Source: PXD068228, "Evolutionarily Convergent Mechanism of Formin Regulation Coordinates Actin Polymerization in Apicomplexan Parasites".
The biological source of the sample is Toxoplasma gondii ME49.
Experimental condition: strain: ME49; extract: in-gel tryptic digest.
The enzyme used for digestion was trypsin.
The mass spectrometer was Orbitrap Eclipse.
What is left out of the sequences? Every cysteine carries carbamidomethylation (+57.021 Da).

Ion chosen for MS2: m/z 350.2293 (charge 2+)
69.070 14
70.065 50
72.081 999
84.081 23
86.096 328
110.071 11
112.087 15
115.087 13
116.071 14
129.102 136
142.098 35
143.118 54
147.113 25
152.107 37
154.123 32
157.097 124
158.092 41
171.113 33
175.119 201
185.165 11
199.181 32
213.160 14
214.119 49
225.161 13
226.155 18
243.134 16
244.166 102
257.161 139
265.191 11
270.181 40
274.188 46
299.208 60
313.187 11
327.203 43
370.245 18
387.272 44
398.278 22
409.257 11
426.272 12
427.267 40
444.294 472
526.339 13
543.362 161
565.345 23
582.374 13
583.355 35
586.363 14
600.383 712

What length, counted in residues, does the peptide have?
7 residues long.

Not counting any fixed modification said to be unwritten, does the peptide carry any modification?
None.

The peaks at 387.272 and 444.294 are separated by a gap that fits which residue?
The separation is 57.022, consistent with glycine (G) at residue mass 57.021.

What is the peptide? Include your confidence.
VGVGIVR (confidence 99%)

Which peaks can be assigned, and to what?
72.081 → imm. V
86.096 → imm. L/I
112.087 → imm. R-NH3
129.102 → a2
143.118 → internal GI-CO
157.097 → b2
158.092 → y1-NH3
171.113 → internal GI
175.119 → y1
185.165 → internal IV-CO
213.160 → internal IV
214.119 → internal GVG
257.161 → y2-NH3
270.181 → internal VGI
274.188 → y2
313.187 → b4
327.203 → internal GVGI
370.245 → y3-NH3
387.272 → y3
398.278 → a5
426.272 → b5
427.267 → y4-NH3
444.294 → y4
526.339 → y5-NH3
543.362 → y5
583.355 → y6-NH3
600.383 → y6

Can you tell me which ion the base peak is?
m/z: 72.081 | Ion: imm. V | Description: the immonium ion of valine

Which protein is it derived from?
Heat shock protein HSP60 (HSP60, A0A125YNH2), residues 462 to 468.

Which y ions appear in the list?
y1, y2, y3, y4, y5 and y6.